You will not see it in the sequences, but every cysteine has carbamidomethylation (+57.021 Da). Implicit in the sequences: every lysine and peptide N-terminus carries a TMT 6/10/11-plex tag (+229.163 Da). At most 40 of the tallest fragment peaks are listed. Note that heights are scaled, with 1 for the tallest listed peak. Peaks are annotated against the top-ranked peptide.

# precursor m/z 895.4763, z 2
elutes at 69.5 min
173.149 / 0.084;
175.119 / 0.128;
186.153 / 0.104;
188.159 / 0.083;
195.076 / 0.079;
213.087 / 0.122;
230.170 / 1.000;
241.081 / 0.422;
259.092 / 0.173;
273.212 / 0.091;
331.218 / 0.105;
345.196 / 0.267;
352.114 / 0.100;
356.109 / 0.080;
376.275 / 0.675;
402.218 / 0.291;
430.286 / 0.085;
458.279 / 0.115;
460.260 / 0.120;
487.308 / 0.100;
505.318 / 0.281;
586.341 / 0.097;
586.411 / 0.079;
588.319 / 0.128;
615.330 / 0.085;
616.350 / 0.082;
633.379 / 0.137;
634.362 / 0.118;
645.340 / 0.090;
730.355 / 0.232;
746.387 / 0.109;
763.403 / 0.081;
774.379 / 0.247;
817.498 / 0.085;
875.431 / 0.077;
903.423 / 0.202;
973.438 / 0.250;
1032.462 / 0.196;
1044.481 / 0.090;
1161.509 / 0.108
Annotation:
| m/z | ion |
|---|---|
| 376.28 | y1 |
| 505.32 | y2 |
| 633.38 | y3 |
| 817.50 | y5 |
| 645.34 | y9++ |
| 402.22 | b2 |
| 615.33 | b4 |
| 730.36 | b5 |
| 973.44 | b7 |
| 1044.48 | b8 |
| 487.31 | y2-H2O |
| 616.35 | y3-NH3 |
| 230.17 | cleaved tag |
Candidate: GDVNDQDAIQEK, highly likely
Modified residues: only the fixed ones
Chemical formula: C69[13C]8H126N18[15N]2O28
Precursor error: +6.8 ppm
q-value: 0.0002
From protein: Myotilin (MYOT, Q9UBF9)
Location: 235-246
Organism: Homo sapiens

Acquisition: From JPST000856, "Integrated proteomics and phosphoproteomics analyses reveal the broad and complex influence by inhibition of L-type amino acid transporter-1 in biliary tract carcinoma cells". Sample from Homo sapiens. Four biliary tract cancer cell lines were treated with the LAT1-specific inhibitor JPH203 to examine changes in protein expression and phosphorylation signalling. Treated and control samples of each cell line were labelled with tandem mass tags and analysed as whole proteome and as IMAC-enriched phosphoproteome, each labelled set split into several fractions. Experimental condition: strain: KKU-055; material: biliary tract cancer cells; extract: whole proteome. Proteolysis was carried out with trypsin. Which instrument? Q Exactive.